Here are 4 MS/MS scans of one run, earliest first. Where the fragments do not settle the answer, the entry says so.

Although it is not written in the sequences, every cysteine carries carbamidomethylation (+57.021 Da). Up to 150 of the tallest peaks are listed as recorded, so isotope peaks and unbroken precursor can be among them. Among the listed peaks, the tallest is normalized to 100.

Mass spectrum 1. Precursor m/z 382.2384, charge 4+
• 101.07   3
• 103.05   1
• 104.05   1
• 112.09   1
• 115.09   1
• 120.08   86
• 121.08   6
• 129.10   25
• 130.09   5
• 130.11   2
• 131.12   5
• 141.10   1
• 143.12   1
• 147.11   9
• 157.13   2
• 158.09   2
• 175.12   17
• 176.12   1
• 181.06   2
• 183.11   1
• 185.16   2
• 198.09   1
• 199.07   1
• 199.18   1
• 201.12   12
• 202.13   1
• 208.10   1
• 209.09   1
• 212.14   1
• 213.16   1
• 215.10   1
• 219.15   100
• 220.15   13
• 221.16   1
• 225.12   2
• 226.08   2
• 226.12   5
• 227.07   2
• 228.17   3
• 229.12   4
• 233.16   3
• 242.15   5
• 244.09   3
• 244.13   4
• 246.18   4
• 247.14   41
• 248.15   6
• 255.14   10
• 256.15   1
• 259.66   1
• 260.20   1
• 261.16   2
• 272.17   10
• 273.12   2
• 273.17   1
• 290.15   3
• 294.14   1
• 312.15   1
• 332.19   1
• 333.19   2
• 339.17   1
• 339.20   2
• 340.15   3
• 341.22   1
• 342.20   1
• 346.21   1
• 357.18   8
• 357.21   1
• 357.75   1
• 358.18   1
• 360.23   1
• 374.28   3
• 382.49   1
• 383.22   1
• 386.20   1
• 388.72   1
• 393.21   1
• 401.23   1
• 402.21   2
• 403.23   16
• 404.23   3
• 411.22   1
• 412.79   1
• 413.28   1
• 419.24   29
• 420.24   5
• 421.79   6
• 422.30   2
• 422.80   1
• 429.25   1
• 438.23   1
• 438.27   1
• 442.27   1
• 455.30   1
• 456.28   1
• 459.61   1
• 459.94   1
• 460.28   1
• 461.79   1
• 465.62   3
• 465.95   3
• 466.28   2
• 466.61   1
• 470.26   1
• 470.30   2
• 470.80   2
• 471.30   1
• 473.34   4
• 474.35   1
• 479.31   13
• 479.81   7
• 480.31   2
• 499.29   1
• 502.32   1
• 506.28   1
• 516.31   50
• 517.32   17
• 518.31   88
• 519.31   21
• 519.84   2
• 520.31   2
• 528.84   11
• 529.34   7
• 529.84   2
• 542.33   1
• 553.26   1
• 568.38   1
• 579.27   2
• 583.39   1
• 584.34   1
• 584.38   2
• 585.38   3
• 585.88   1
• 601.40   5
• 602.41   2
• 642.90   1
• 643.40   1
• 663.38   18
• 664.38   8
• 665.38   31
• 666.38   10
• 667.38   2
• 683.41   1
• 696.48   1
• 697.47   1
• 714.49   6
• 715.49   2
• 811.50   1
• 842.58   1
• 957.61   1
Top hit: LQDLVDKLQVKVK (fairly confident)
Ions assigned: 147.11 -> y1+; 246.18 -> y2+; 374.28 -> y3+; 473.34 -> y4+; 601.40 -> y5+; 714.49 -> y6+; 357.75 -> y6++; 842.58 -> y7+; 421.79 -> y7++; 957.61 -> y8+; 479.31 -> y8++; 528.84 -> y9++; 585.38 -> y10++; 642.90 -> y11++; 242.15 -> b2+; 357.18 -> b3+; 470.26 -> b4+; 129.10 -> y1-H2O+; 130.09 -> y1-NH3+; 228.17 -> y2-H2O+; 584.38 -> y5-NH3+; 697.47 -> y6-NH3+; 413.28 -> y7-NH3++; 470.30 -> y8-H2O++; 470.80 -> y8-NH3++; 519.84 -> y9-H2O++; 225.12 -> b2-NH3+; 339.17 -> b3-H2O+; 340.15 -> b3-NH3+; 442.27 -> a4+; 101.07 -> immonium Q; 130.11 -> y1-H2O+ 13C; 358.18 -> b3+ 13C; 422.30 -> y7++ 13C; 422.80 -> y7++ 13C2; 471.30 -> y8-NH3++ 13C; 474.35 -> y4+ 13C; 479.81 -> y8++ 13C; 480.31 -> y8++ 13C2; 529.34 -> y9++ 13C; 529.84 -> y9++ 13C2; 585.88 -> y10++ 13C; 602.41 -> y5+ 13C; 643.40 -> y11++ 13C; 715.49 -> y6+ 13C

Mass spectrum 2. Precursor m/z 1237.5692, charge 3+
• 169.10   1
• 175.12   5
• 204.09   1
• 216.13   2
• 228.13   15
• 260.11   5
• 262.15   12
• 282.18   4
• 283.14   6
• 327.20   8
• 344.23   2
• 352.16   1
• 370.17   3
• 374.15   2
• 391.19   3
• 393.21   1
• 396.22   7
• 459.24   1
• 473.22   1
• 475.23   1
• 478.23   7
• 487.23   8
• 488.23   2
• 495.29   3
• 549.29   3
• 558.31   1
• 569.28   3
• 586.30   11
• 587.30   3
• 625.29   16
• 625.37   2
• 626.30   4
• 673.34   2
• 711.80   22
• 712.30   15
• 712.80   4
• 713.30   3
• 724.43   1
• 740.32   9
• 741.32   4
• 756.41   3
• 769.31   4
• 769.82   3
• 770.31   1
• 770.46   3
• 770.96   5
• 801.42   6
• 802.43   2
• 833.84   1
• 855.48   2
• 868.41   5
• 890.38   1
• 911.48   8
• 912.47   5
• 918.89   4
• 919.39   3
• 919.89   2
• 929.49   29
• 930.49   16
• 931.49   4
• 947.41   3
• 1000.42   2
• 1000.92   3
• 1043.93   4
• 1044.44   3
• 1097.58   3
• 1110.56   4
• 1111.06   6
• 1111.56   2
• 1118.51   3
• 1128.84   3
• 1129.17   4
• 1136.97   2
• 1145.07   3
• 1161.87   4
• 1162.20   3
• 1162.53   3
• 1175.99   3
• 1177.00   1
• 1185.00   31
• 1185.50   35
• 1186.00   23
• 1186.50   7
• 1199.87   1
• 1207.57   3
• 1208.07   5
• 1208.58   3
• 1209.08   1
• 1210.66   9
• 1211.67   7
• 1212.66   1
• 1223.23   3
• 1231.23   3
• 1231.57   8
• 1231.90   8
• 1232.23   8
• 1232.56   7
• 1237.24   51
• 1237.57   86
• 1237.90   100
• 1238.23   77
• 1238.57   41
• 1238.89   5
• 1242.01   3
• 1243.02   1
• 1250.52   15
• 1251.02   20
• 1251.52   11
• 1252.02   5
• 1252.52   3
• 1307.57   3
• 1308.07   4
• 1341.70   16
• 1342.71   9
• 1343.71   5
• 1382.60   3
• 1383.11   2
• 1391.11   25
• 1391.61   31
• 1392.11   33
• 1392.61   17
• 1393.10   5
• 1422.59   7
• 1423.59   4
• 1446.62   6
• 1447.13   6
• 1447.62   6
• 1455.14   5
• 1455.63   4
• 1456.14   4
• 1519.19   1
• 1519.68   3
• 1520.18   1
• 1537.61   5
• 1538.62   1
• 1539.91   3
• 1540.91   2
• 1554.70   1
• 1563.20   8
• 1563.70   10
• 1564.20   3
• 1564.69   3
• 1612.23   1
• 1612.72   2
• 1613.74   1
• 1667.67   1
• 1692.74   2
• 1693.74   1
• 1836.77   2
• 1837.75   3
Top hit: LNVCVSKQPAIMPGQSYGLEDGSCSYKDFSESR selected as M+1 (fairly confident)
Ions assigned: 175.12 -> y1+; 262.15 -> y2+; 391.19 -> y3+; 478.23 -> y4+; 625.29 -> y5+; 740.32 -> y6+; 868.41 -> y7+; 1118.51 -> y9+; 1422.59 -> y12+; 711.80 -> y12++; 1537.61 -> y13+; 769.31 -> y13++; 833.84 -> y14++; 890.38 -> y15++; 1836.77 -> y16+; 918.89 -> y16++; 1000.42 -> y17++; 1043.93 -> y18++; 1185.00 -> y21++; 1250.52 -> y22++; 1391.11 -> y25++; 1455.14 -> y26++; 1519.19 -> y27++; 1612.23 -> y29++; 228.13 -> b2+; 327.20 -> b3+; 487.23 -> b4+; 586.30 -> b5+; 673.34 -> b6+; 801.42 -> b7+; 929.49 -> b8+; 1097.58 -> b10+; 549.29 -> b10++; 1210.66 -> b11+; 1341.70 -> b12+; 1175.99 -> y21-H2O++; 1242.01 -> y22-NH3++; 1382.60 -> y25-NH3++; 1446.62 -> y26-NH3++; 569.28 -> b5-NH3+; 911.48 -> b8-H2O+; 1207.57 -> b23-H2O++; 1208.07 -> b23-NH3++; 459.24 -> a4+; 558.31 -> a5+; 1231.23 -> prec-H2O+++; 1231.57 -> prec-NH3+++; 1237.24 -> prec+++; 169.10 -> int(PA); 216.13 -> int(SK); 260.11 -> int(VC); 282.18 -> int(PAI); 283.14 -> int(PGQ); 370.17 -> int(PGQS); 374.15 -> int(NVC); 473.22 -> int(NVCV); 475.23 -> int(CVSK); 488.23 -> b4+ 13C; 587.30 -> b5+ 13C; 626.30 -> y5+ 13C; 712.30 -> y12++ 13C; 712.80 -> y12++ 13C2; 713.30 -> y12++ 13C3; 741.32 -> y6+ 13C; 769.82 -> y13++ 13C; 770.31 -> y13++ 13C2; 802.43 -> b7+ 13C; 912.47 -> b8-H2O+ 13C; 919.39 -> y16++ 13C; 919.89 -> y16++ 13C2; 930.49 -> b8+ 13C; 931.49 -> b8+ 13C2; 1000.92 -> y17++ 13C; 1044.44 -> y18++ 13C; 1185.50 -> y21++ 13C; 1186.00 -> y21++ 13C2; 1186.50 -> y21++ 13C3; 1208.58 -> b23-NH3++ 13C; 1209.08 -> b23-NH3++ 13C2; 1211.67 -> b11+ 13C; 1212.66 -> b11+ 13C2; 1231.90 -> prec-NH3+++ 13C; 1232.23 -> prec-NH3+++ 13C2; 1232.56 -> prec-NH3+++ 13C3; 1237.57 -> prec+++ 13C; 1237.90 -> prec+++ 13C2; 1238.23 -> prec+++ 13C3; 1251.02 -> y22++ 13C; 1251.52 -> y22++ 13C2; 1252.02 -> y22++ 13C3; 1342.71 -> b12+ 13C; 1343.71 -> b12+ 13C2; 1383.11 -> y25-NH3++ 13C; 1391.61 -> y25++ 13C; 1392.11 -> y25++ 13C2; 1392.61 -> y25++ 13C3; 1423.59 -> y12+ 13C; 1447.13 -> y26-NH3++ 13C; 1447.62 -> y26-NH3++ 13C2; 1455.63 -> y26++ 13C; 1456.14 -> y26++ 13C2; 1519.68 -> y27++ 13C; 1520.18 -> y27++ 13C2; 1538.62 -> y13+ 13C; 1612.72 -> y29++ 13C

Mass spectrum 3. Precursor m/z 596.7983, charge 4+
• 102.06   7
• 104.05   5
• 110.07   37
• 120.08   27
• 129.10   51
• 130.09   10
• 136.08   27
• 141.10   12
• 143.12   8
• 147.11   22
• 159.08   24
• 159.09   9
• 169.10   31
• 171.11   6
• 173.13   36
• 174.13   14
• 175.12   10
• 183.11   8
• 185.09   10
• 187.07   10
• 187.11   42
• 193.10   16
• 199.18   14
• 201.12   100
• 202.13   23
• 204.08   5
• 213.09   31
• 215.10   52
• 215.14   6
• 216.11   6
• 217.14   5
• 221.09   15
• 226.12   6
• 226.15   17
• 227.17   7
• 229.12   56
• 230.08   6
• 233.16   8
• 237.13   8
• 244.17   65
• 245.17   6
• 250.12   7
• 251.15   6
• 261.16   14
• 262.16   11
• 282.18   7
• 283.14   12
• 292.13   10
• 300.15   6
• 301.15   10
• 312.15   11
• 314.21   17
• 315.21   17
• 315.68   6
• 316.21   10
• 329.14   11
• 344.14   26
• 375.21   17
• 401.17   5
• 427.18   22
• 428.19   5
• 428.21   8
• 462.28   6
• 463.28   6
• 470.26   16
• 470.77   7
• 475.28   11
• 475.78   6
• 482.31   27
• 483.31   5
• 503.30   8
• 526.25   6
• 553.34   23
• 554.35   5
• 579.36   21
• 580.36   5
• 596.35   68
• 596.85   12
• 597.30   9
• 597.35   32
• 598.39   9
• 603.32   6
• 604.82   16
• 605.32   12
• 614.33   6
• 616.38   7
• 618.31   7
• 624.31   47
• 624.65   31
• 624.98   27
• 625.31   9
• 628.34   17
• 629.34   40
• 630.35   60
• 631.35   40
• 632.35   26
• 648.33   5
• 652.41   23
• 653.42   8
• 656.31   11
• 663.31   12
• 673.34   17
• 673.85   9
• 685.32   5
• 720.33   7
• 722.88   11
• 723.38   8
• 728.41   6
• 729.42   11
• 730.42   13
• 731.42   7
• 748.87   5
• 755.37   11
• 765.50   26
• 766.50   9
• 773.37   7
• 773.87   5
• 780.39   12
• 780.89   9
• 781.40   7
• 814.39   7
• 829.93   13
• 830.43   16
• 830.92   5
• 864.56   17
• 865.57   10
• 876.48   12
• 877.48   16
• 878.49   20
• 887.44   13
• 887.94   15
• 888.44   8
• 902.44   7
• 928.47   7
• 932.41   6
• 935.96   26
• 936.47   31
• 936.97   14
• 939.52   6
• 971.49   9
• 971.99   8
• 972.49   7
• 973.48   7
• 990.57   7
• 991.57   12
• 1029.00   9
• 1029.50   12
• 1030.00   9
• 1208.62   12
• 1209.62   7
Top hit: VDIDAPDVDVHGPDWHLKMPK (leaning); VDIN[Deamidated]APDVDVHGPDWHLKMPK (doubtful)
The evidence is split between these peptides.
Ions assigned (first sequence): 147.11 -> y1+; 244.17 -> y2+; 375.21 -> y3+; 503.30 -> y4+; 616.38 -> y5+; 939.52 -> y7+; 470.26 -> y7++; 1208.62 -> y10+; 604.82 -> y10++; 673.34 -> y11++; 722.88 -> y12++; 780.39 -> y13++; 829.93 -> y14++; 887.44 -> y15++; 935.96 -> y16++; 624.31 -> y16+++; 971.49 -> y17++; 1029.00 -> y18++; 215.10 -> b2+; 129.10 -> y1-H2O+; 130.09 -> y1-NH3+; 226.15 -> y2-H2O+; 187.11 -> a2+; 300.15 -> int(IDA); 312.15 -> int(PDV); 344.14 -> int(DID); 427.18 -> int(PDVD); 526.25 -> int(PDVDV); 663.31 -> int(PDVDVH); 104.05 -> immonium M; 110.07 -> immonium H; 159.09 -> immonium W; 216.11 -> b2+ 13C; 245.17 -> y2+ 13C; 428.19 -> int(PDVD) 13C; 470.77 -> y7++ 13C; 605.32 -> y10++ 13C; 624.65 -> y16+++ 13C; 624.98 -> y16+++ 13C2; 625.31 -> y16+++ 13C3; 673.85 -> y11++ 13C; 723.38 -> y12++ 13C; 780.89 -> y13++ 13C; 781.40 -> y13++ 13C2; 830.43 -> y14++ 13C; 830.92 -> y14++ 13C2; 887.94 -> y15++ 13C; 888.44 -> y15++ 13C2; 936.47 -> y16++ 13C; 936.97 -> y16++ 13C2; 971.99 -> y17++ 13C; 972.49 -> y17++ 13C2; 1029.50 -> y18++ 13C; 1030.00 -> y18++ 13C2; 1209.62 -> y10+ 13C

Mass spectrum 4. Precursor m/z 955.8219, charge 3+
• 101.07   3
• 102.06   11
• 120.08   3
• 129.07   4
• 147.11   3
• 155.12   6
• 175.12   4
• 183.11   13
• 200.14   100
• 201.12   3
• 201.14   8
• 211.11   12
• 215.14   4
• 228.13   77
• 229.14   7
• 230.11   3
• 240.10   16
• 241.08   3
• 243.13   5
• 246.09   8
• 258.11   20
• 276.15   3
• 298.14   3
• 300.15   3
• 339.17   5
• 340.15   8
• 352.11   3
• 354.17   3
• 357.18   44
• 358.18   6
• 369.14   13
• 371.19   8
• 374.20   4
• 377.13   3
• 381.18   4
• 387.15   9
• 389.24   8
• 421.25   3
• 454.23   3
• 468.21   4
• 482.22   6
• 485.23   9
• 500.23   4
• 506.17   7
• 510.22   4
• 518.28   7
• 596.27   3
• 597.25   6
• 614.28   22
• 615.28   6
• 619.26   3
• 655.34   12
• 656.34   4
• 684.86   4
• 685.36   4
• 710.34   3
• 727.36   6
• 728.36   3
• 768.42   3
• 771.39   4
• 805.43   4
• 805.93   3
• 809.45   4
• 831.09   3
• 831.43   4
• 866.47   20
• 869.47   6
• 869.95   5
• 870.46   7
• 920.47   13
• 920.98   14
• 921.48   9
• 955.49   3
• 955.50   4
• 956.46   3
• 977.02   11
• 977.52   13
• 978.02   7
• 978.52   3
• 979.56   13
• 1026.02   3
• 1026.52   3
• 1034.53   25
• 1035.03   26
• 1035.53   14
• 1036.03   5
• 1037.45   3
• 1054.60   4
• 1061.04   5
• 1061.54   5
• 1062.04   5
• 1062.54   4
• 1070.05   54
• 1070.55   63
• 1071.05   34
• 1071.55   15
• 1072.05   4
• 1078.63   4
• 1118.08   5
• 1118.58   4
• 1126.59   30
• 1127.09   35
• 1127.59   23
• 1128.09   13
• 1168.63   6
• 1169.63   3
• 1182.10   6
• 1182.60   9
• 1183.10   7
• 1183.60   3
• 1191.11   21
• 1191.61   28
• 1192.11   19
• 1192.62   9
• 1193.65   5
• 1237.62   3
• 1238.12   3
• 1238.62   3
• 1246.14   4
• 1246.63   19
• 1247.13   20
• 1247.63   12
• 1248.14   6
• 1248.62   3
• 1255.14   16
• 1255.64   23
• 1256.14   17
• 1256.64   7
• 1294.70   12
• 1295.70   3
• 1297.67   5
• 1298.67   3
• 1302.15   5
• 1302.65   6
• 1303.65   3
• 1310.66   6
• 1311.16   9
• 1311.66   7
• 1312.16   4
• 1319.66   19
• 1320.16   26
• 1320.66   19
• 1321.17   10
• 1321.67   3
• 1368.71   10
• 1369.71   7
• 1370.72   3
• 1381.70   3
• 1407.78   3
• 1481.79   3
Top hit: NLEQEIADLTEQIAENGKTIHELEK (confident)
Ions assigned: 147.11 -> y1+; 276.15 -> y2+; 389.24 -> y3+; 518.28 -> y4+; 655.34 -> y5+; 768.42 -> y6+; 869.47 -> y7+; 1054.60 -> y9+; 1168.63 -> y10+; 1297.67 -> y11+; 1368.71 -> y12+; 684.86 -> y12++; 1481.79 -> y13+; 805.43 -> y14++; 869.95 -> y15++; 920.47 -> y16++; 977.02 -> y17++; 1034.53 -> y18++; 1070.05 -> y19++; 1126.59 -> y20++; 1191.11 -> y21++; 1255.14 -> y22++; 1319.66 -> y23++; 228.13 -> b2+; 357.18 -> b3+; 485.23 -> b4+; 614.28 -> b5+; 727.36 -> b6+; 979.56 -> y8-H2O+; 1026.02 -> y18-NH3++; 1061.04 -> y19-H2O++; 1118.08 -> y20-NH3++; 1182.10 -> y21-H2O++; 1246.14 -> y22-H2O++; 1246.63 -> y22-NH3++; 1310.66 -> y23-H2O++; 211.11 -> b2-NH3+; 339.17 -> b3-H2O+; 340.15 -> b3-NH3+; 468.21 -> b4-NH3+; 596.27 -> b5-H2O+; 597.25 -> b5-NH3+; 710.34 -> b6-NH3+; 200.14 -> a2+; 215.14 -> int(LT); 230.11 -> int(EQ-CO); 240.10 -> int(EQ-H2O); 243.13 -> int(LE); 258.11 -> int(EQ); 300.15 -> int(IAD); 369.14 -> int(EQE-H2O); 371.19 -> int(LEQ); 387.15 -> int(EQE); 500.23 -> int(LEQE); 101.07 -> immonium Q; 102.06 -> immonium E; 201.14 -> a2+ 13C; 229.14 -> b2+ 13C; 358.18 -> b3+ 13C; 615.28 -> b5+ 13C; 656.34 -> y5+ 13C; 685.36 -> y12++ 13C; 728.36 -> b6+ 13C; 805.93 -> y14++ 13C; 870.46 -> y15++ 13C; 920.98 -> y16++ 13C; 921.48 -> y16++ 13C2; 977.52 -> y17++ 13C; 978.02 -> y17++ 13C2; 978.52 -> y17++ 13C3; 1026.52 -> y18-NH3++ 13C; 1035.03 -> y18++ 13C; 1035.53 -> y18++ 13C2; 1036.03 -> y18++ 13C3; 1061.54 -> y19-H2O++ 13C; 1062.04 -> y19-H2O++ 13C2; 1062.54 -> y19-H2O++ 13C3; 1070.55 -> y19++ 13C; 1071.05 -> y19++ 13C2; 1071.55 -> y19++ 13C3; 1118.58 -> y20-NH3++ 13C; 1127.09 -> y20++ 13C; 1127.59 -> y20++ 13C2; 1128.09 -> y20++ 13C3; 1169.63 -> y10+ 13C; 1182.60 -> y21-H2O++ 13C; 1183.10 -> y21-H2O++ 13C2; 1183.60 -> y21-H2O++ 13C3; 1191.61 -> y21++ 13C; 1192.11 -> y21++ 13C2; 1192.62 -> y21++ 13C3; 1247.13 -> y22-NH3++ 13C; 1247.63 -> y22-NH3++ 13C2; 1248.14 -> y22-NH3++ 13C3; 1255.64 -> y22++ 13C; 1256.14 -> y22++ 13C2; 1256.64 -> y22++ 13C3; 1298.67 -> y11+ 13C; 1311.16 -> y23-H2O++ 13C; 1311.66 -> y23-H2O++ 13C2; 1312.16 -> y23-H2O++ 13C3; 1320.16 -> y23++ 13C; 1320.66 -> y23++ 13C2; 1321.17 -> y23++ 13C3; 1369.71 -> y12+ 13C; 1370.72 -> y12+ 13C2

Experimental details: The sample analysed here came from Homo sapiens. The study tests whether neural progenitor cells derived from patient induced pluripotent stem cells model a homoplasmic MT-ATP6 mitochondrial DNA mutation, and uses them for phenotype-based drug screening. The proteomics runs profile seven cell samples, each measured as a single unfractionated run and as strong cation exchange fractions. Experimental condition: method: strong cation exchange fractionation; extract: strong cation exchange peptide fraction; fraction: SCX fraction X. Peptides were produced with trypsin as the protease. Frag. method: HCD.